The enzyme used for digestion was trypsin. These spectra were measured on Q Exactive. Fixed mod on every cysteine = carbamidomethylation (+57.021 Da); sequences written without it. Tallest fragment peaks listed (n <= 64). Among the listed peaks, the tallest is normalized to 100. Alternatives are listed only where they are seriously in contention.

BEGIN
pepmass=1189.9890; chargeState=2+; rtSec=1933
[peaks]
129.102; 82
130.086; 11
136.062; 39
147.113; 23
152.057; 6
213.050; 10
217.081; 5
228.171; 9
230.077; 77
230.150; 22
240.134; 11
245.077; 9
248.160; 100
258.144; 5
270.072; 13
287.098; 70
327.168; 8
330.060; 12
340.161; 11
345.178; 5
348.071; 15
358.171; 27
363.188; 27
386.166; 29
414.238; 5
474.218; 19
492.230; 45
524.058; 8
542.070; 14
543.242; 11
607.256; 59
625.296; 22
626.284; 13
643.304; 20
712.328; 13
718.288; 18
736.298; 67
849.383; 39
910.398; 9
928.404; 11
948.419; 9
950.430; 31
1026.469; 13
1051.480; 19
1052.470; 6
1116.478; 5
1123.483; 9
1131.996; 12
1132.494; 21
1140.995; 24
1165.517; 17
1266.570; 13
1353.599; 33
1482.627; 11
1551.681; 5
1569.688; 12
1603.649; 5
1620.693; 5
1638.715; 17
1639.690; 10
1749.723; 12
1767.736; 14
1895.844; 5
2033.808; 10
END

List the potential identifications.
NDGVKES(ph)SESTNTTIEDEDTK (fairly high) / NDGVKESS(ph)ESTNTTIEDEDTK (very low)

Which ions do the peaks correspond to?
248.160 -> y2, 129.102 -> y1-H2O, 230.077 -> b2, 287.098 -> b3, 736.298 -> y6, 607.256 -> y5, 492.230 -> y4, 849.383 -> y7, 1353.599 -> y12, 950.430 -> y8, 386.166 -> b4, 363.188 -> y3, 358.171 -> a4, 1140.995 -> prec-H3PO4^2, 147.113 -> y1, 230.150 -> y2-H2O, 625.296 -> b6-H2O, 643.304 -> b6, 1051.480 -> y9, 474.218 -> y4-H2O, 718.288 -> y6-H2O, 1165.517 -> y10, 1767.736 -> y16-H3PO4, 270.072 -> b3-NH3, 626.284 -> b6-NH3, 1266.570 -> y11, 1026.469 -> y19-H3PO4^2, 712.328 -> b7-H3PO4, 1569.688 -> y14, 928.404 -> b9-H3PO4, 240.134 -> int(KE-H2O), 130.086 -> y1-NH3, 213.050 -> b2-NH3, 245.077 -> int(ED), 948.419 -> y17-H3PO4^2, 228.171 -> int(VK), 258.144 -> int(KE), 1895.844 -> y17-H3PO4, 345.178 -> y3-H2O, 1116.478 -> b11-H3PO4, 217.081 -> int(SE)

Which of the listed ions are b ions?
b2, b3, b4 and b6.

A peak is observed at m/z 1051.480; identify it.
The signal at m/z 1051.480 corresponds to y9, namely the last 9 residues (TTIEDEDTK), charge 1+.

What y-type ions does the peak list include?
y1, y2, y3, y4, y5, y6, y7, y8, y9, y10, y11, y12 and y14.

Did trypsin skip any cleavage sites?
Yes, 1: after K5.